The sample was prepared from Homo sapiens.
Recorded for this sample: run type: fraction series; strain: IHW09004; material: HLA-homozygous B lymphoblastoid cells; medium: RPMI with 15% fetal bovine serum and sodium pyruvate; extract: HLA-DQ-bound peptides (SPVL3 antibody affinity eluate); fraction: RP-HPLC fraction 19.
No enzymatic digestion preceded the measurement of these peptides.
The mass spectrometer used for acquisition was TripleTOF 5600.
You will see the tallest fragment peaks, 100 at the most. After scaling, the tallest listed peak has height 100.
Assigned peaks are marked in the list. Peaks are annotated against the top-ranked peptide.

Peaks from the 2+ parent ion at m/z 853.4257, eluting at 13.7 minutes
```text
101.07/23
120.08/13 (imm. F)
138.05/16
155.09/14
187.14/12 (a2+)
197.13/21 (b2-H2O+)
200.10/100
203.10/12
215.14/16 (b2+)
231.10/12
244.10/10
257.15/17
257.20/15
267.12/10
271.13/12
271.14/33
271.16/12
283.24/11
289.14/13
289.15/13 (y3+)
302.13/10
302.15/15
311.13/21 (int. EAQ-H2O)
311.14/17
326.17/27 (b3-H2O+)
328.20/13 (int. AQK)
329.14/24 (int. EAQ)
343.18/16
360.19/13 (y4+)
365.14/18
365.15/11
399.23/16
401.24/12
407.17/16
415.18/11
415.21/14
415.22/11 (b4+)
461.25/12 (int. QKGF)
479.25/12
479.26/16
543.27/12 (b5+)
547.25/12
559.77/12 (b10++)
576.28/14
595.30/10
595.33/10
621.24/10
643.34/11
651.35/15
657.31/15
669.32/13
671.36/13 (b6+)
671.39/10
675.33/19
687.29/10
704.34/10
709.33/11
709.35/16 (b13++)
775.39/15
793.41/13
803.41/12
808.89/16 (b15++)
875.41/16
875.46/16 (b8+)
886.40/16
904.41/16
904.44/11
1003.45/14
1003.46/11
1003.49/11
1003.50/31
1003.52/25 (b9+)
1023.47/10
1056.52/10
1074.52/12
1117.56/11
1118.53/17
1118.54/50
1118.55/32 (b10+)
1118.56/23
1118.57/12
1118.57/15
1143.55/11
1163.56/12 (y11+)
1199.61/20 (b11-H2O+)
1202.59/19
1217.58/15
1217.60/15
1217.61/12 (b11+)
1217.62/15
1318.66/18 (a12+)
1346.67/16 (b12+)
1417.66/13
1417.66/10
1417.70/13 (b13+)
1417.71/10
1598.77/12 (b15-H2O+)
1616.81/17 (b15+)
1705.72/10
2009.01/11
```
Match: LTEAQKGFQDVEAQAA
Posterior probability: 0.99
Monoisotopic mass: 1704.8319 Da
Share of listed intensity explained: 29%
Protein: Bone marrow stromal antigen 2 (BST2, Q10589)
Position in protein: 74-89
Protein's organism: Homo sapiens
Neutral mass: 1704.837 Da